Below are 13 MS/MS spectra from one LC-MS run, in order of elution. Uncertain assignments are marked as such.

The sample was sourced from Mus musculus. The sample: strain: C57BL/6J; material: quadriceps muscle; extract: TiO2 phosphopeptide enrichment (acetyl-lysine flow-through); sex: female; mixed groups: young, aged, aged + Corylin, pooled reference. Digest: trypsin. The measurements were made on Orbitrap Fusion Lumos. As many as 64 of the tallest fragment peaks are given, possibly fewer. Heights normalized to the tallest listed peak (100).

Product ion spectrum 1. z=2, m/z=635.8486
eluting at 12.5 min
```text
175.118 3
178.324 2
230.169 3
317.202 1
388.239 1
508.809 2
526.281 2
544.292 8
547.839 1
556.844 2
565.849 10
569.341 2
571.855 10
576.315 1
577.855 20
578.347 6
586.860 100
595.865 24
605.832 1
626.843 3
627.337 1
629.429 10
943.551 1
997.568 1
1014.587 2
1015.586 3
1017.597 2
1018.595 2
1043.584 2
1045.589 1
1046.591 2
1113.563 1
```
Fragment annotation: {"175.118": "y1 +R", "629.429": "y3 +PK[TMT6plex]", "317.202": "b1 +[TMT6plex]-S", "388.239": "b2 +A", "544.292": "b4-H3PO4", "586.860": "p-H3PO4++", "626.843": "p-H2O++", "627.337": "p-NH3++", "230.169": "tag ion"}
Top hit: [TMT6plex]-SASS[Phospho]PK[TMT6plex]R
Confidence: 0.30
Not ruled out: none

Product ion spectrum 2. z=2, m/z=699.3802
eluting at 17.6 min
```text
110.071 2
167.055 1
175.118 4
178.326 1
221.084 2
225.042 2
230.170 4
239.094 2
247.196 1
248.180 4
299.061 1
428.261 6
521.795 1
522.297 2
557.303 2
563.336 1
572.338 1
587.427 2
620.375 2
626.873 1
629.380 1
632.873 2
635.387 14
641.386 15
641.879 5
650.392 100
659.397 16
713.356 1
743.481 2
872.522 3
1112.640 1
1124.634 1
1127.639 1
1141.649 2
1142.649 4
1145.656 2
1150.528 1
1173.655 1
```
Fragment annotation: {"175.118": "y1 +R", "428.261": "y4 +PVG", "557.303": "y5 +E", "587.427": "b1 +[TMT6plex]-K[TMT6plex]", "713.356": "y7-H3PO4", "743.481": "b3-H3PO4", "872.522": "b4-H3PO4", "563.336": "b7-H3PO4++", "650.392": "p-H3PO4++", "230.170": "tag ion"}
Top hit: [TMT6plex]-K[TMT6plex]SS[Phospho]EPVGR
Confidence: 0.45
Not ruled out: [TMT6plex]-K[TMT6plex]S[Phospho]SEPVGR, 0.30
Localization is not certain.

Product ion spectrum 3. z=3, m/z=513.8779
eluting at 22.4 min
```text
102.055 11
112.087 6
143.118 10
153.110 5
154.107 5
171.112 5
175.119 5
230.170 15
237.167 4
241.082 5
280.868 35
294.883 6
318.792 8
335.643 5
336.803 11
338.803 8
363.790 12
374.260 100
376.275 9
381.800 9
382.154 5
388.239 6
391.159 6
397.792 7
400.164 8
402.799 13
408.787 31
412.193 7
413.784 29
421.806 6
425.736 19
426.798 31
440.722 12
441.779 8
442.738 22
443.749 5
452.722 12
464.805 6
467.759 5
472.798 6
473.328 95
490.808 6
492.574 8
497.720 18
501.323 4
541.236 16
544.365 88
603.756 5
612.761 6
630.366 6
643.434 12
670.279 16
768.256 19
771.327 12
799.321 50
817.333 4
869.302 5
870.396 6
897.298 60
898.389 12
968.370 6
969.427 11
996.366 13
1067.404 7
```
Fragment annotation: nothing assigned
Top hit: none found

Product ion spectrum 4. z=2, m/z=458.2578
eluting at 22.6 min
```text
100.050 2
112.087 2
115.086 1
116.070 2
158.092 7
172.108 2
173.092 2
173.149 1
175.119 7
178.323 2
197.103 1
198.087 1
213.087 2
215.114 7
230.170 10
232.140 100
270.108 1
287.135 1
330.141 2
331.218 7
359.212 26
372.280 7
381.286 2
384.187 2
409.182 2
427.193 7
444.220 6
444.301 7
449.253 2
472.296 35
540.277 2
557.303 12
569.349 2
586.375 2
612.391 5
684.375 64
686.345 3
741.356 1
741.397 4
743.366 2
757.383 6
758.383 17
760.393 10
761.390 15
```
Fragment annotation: nothing assigned
Top hit: not identified

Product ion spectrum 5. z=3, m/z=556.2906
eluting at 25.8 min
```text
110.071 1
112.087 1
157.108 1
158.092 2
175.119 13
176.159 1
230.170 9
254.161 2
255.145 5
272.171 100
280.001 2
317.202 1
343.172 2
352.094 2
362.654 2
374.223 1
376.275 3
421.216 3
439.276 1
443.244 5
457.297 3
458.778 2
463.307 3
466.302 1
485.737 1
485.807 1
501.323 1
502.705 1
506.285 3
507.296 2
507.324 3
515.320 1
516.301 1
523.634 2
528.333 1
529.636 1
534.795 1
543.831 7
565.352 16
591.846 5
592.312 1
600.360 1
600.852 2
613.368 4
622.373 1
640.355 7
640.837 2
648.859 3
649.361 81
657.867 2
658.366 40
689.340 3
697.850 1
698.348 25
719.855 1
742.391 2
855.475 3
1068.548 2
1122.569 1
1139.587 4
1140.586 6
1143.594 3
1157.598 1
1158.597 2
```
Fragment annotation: {"175.119": "y1 +R", "272.171": "y2 +P", "317.202": "b1 +[TMT6plex]-S", "374.223": "b2 +G", "506.285": "b5++ +S[Phospho]LK[TMT6plex]", "534.795": "b6++ +G", "640.837": "b8++ +PD", "698.348": "b9++ +D", "157.108": "y1-H2O", "158.092": "y1-NH3", "254.161": "y2-H2O", "255.145": "y2-NH3", "443.244": "b3-H3PO4", "457.297": "b5-H3PO4++", "485.807": "b6-H3PO4++", "591.846": "b8-H3PO4++", "649.361": "b9-H3PO4++", "689.340": "b9-H2O++", "523.634": "p-H3PO4+++", "112.087": "immonium R-NH3", "230.170": "tag ion"}
Top hit: [TMT6plex]-SGS[Phospho]LK[TMT6plex]GPDDPR
Confidence: 0.95
Not ruled out: none

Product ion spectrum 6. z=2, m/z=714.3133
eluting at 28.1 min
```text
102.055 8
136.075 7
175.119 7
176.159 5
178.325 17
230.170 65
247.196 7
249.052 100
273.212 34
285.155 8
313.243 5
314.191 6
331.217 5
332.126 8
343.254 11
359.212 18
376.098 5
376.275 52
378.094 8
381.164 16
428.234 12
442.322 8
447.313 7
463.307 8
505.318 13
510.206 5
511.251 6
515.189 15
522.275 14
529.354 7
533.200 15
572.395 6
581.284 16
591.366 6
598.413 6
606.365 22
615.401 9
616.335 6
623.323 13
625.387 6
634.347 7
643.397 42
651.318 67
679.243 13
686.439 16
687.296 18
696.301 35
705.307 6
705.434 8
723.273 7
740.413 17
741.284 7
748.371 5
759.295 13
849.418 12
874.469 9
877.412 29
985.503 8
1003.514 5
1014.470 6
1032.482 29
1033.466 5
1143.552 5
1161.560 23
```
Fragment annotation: nothing assigned
Top hit: unknown

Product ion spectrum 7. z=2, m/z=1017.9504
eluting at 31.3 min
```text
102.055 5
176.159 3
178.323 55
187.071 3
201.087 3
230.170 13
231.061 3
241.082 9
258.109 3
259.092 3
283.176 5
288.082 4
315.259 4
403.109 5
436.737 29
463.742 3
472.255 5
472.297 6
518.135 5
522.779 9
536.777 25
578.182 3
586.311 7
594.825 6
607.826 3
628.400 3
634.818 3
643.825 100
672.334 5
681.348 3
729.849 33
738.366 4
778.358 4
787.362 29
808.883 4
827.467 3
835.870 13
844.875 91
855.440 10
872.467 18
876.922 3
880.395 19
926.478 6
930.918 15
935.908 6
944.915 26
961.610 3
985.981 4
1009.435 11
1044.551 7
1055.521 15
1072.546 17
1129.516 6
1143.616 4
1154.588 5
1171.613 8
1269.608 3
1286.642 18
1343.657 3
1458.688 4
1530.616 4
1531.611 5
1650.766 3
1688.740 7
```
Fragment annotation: nothing assigned
Top hit: unidentified

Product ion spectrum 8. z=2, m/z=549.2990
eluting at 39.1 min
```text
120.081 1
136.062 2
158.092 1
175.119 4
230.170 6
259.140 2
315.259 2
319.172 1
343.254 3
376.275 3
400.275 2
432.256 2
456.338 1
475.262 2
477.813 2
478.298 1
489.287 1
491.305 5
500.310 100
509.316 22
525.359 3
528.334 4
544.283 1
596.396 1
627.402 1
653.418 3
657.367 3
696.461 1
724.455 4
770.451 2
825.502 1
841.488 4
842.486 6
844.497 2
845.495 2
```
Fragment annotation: {"175.119": "y1 +R", "475.262": "y5", "343.254": "b1 +[TMT6plex]-L", "456.338": "b2 +L", "158.092": "y1-NH3", "259.140": "y2-NH3", "544.283": "y6-H3PO4", "657.367": "y7-H3PO4", "525.359": "b3-H3PO4", "596.396": "b4-H3PO4", "653.418": "b5-H3PO4", "724.455": "b6-H3PO4", "825.502": "b7-H3PO4", "315.259": "a1", "500.310": "p-H3PO4++", "230.170": "tag ion"}
Top hit: [TMT6plex]-LLS[Phospho]AGATR
Confidence: 0.99
Not ruled out: none

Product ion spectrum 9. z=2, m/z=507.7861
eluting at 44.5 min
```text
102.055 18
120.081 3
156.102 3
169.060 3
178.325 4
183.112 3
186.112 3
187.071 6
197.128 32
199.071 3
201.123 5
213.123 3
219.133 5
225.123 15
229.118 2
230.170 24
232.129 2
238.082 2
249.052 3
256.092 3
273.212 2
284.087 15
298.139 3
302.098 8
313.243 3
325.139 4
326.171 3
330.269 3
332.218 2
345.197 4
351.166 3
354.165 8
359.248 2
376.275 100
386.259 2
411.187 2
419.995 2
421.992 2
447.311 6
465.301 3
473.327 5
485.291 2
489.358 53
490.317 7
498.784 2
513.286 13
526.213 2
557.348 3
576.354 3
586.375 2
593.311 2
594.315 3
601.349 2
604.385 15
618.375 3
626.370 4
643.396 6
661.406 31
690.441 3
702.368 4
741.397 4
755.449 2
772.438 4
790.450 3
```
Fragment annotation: nothing assigned
Top hit: unidentified

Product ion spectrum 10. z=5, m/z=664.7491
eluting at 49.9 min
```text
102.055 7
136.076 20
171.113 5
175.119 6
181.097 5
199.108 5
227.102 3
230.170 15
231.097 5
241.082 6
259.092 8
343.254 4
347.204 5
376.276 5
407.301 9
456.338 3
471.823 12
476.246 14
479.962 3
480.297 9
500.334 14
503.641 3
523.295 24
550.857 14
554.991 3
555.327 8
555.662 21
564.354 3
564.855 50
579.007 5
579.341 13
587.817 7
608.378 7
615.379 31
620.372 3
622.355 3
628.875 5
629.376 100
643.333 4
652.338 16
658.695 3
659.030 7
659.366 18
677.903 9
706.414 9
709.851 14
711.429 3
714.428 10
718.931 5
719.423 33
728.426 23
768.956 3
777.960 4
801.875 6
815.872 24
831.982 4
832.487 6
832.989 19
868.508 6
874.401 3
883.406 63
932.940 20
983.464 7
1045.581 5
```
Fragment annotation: nothing assigned
Top hit: not identified

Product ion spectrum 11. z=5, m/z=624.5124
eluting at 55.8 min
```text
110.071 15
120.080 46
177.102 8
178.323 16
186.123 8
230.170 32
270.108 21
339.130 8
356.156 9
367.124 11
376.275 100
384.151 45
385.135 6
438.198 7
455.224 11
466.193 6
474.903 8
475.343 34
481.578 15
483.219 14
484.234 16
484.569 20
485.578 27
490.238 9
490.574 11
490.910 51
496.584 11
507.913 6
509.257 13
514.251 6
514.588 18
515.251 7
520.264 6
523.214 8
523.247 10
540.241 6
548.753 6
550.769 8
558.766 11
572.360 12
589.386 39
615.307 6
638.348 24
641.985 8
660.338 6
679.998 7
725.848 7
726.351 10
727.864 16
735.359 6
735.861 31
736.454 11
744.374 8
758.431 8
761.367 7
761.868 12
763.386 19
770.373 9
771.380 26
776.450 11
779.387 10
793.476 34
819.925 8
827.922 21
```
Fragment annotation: nothing assigned
Top hit: none found

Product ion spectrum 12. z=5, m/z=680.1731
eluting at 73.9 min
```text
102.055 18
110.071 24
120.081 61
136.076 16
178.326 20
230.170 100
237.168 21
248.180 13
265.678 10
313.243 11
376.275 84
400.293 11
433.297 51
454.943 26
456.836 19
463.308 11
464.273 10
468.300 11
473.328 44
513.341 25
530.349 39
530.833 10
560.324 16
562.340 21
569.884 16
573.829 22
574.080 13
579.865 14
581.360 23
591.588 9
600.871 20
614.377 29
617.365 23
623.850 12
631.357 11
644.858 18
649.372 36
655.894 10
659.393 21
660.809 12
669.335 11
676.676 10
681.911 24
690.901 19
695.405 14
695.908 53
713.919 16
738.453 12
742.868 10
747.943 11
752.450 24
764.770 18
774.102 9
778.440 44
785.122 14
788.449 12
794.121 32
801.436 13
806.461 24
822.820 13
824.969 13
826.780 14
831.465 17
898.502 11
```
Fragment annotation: {"376.275": "y1 +K[TMT6plex]", "473.328": "y2 +P", "237.168": "y2++", "530.349": "y3 +G", "265.678": "y3++", "659.393": "y4 +E", "806.461": "y5 +F", "824.969": "y10++", "898.502": "y11++ +F", "631.357": "b4", "579.865": "b7++ +AK[TMT6plex]V", "801.436": "b10++ +S[Phospho]YI", "826.780": "b15+++", "788.449": "y5-H2O", "614.377": "b8-H3PO4++", "695.908": "b9-H3PO4++", "752.450": "b10-H3PO4++", "102.055": "immonium E", "120.081": "immonium F", "136.076": "immonium Y", "230.170": "tag ion"}
Top hit: [TMT6plex]-LSSNAK[TMT6plex]VS[Phospho]YIFNEK[TMT6plex]EIFEGPK[TMT6plex]
Confidence: 0.80
Not ruled out: none

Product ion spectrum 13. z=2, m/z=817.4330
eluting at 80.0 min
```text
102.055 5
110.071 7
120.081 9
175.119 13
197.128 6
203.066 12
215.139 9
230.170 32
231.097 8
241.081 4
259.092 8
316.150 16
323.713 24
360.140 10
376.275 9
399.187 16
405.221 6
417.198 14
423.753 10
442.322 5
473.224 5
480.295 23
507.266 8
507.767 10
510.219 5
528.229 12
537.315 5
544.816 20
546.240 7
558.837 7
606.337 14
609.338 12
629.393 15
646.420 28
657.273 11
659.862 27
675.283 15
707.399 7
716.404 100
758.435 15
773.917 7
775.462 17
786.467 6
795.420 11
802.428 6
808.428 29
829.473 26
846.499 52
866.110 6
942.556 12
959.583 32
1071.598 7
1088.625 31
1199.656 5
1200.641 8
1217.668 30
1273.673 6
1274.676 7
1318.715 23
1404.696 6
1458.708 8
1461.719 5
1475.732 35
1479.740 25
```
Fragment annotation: nothing assigned
Top hit: no reliable match